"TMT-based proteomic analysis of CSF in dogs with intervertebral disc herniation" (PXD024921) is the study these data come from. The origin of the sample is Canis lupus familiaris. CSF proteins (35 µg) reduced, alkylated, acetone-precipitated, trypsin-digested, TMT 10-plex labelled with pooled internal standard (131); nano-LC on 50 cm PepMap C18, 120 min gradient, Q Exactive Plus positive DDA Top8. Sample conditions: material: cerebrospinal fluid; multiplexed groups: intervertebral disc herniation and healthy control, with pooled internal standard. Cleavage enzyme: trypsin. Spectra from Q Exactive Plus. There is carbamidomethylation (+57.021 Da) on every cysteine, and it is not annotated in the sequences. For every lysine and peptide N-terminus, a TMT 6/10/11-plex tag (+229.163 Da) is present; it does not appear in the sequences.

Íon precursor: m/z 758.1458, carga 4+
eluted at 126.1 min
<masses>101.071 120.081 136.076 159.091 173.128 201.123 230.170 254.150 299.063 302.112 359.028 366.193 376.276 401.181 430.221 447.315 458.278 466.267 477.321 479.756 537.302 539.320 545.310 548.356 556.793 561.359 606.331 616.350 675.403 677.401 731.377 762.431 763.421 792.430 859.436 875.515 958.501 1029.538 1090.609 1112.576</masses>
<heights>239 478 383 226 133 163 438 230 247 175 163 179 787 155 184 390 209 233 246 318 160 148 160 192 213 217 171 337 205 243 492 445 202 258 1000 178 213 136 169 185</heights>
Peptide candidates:
1) EVSADQVATVVWDYFSQLSNNAK [0.99]
Elemental formula: C130[13C]8H211N31[15N]2O43
Share of listed intensity explained: 70%
Backbone bonds with an ion: 14 of 22
Fragment assignments: 376.276 (y1) | 447.315 (y2) | 561.359 (y3) | 675.403 (y4) | 762.431 (y5) | 875.515 (y6) | 1090.609 (y8) | 458.278 (b2) | 545.310 (b3) | 616.350 (b4) | 731.377 (b5) | 859.436 (b6) | 958.501 (b7) | 1029.538 (b8) | 537.302 (y8-NH3^2) | 1112.576 (b9-H2O) | 173.128 (int. TV-CO) | 201.123 (int. TV) | 302.112 (int. WD) | 401.181 (int. VWD) | 101.071 (imm(Q)) | 120.081 (imm(F)) | 136.076 (imm(Y)) | 159.091 (imm(W)) | 230.170 (tag ion)